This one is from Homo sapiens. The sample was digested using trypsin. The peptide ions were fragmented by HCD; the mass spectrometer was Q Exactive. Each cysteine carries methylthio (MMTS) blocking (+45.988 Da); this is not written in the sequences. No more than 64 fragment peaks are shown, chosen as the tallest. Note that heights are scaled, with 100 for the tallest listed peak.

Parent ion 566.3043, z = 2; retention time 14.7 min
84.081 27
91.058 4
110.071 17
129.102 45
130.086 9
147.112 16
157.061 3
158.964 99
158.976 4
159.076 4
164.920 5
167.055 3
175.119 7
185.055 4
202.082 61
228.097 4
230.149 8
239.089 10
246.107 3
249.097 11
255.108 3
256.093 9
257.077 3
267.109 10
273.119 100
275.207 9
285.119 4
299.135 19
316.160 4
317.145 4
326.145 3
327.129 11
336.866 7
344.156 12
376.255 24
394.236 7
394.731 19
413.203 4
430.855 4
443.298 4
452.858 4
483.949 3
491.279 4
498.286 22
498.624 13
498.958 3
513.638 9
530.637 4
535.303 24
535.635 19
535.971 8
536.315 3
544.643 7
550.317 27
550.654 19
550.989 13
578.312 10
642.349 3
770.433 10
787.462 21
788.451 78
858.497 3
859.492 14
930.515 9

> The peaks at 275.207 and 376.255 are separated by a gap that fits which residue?
They sit 101.048 apart, and that matches threonine (T) (residue mass 101.048).

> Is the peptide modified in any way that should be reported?
Yes, the peptide bears deamidation on N8.

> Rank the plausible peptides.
{"SNAAPLSN(deam)TKK": "99%"}

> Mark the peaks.
84.081,imm. K-NH3
129.102,y1-H2O
130.086,y1-NH3
147.112,y1
185.055,b2-NH3
202.082,b2
230.149,int(TK)
255.108,b3-H2O
256.093,b3-NH3
273.119,b3
275.207,y2
316.160,a4
326.145,b4-H2O
327.129,b4-NH3
344.156,b4
376.255,y3
394.731,y7 2+
413.203,int(PLSN(deam))
491.279,y4
578.312,y5
642.349,int(PLSN(deam)TK)
770.433,y7-H2O
788.451,y7
859.492,y8
930.515,y9

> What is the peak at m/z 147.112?
m/z 147.112 is identified as y1, representing the last residue (K), charge 1+.

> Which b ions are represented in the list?
b2, b3 and b4.

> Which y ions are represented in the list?
y1, y2, y3, y4, y5, y7, y8 and y9.

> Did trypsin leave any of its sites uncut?
The chain stayed uncut after K10, which makes 1.